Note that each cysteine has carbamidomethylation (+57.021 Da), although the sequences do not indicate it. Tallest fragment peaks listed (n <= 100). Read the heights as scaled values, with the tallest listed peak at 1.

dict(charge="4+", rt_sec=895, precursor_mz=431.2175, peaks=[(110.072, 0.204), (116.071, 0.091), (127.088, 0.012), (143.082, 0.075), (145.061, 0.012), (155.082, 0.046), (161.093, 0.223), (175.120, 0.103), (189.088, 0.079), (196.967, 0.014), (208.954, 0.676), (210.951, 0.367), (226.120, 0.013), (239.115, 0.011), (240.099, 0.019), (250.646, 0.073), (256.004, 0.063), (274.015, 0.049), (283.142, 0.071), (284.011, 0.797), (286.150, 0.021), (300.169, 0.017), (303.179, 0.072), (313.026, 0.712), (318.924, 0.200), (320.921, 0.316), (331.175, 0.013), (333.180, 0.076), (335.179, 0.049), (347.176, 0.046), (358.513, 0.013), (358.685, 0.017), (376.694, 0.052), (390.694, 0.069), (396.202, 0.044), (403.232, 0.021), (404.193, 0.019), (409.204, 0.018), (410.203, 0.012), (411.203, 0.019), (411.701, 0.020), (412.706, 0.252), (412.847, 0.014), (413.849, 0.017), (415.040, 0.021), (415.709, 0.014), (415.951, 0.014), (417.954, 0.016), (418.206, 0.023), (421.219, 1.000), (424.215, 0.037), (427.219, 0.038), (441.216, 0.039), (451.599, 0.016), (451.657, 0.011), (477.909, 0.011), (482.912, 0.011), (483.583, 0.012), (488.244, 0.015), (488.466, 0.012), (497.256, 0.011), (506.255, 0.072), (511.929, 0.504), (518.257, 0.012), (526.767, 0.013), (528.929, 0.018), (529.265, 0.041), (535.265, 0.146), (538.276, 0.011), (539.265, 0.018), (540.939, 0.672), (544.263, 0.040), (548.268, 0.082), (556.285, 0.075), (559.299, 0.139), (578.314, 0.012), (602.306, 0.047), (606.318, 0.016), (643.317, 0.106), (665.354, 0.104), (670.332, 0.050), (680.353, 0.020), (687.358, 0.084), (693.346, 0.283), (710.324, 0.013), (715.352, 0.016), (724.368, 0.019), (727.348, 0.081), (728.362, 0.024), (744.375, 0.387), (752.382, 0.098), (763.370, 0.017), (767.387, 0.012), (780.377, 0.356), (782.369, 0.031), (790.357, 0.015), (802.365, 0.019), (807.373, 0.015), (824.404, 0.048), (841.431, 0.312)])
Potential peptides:
* TSSSRPQHPGQQQQR (99%)
Monoisotopic mass: 1720.8353 Da
Share of listed intensity explained: 44%
Bond coverage: 11 of 14
Measured neutral mass: 1720.841 Da
Annotation: immonium H = 110.072, internal PG-CO = 127.088, internal PG = 155.082, a2 = 161.093, y1 = 175.120, b2 = 189.088, internal PQ = 226.120, internal PGQ = 283.142, y2-NH3 = 286.150, y2 = 303.179, internal SSR = 331.175, internal PGQQ = 411.203, y7-NH3(2+) = 412.706, internal SSSR = 418.206, y7(2+) = 421.219, b8(2+) = 441.216, y12(3+) = 482.912, y13(3+) = 511.929, b10(2+) = 518.257, y14(3+) = 540.939, y4 = 559.299, y10(2+) = 602.306, y5-NH3 = 670.332, y11(2+) = 680.353, y5 = 687.358, y12-NH3(2+) = 715.352, b7-NH3 = 727.348, b7 = 744.375, y13(2+) = 767.387, y7-NH3 = 824.404, y7 = 841.431

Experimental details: The sample was sourced from Homo sapiens. Fragmentation mode: HCD.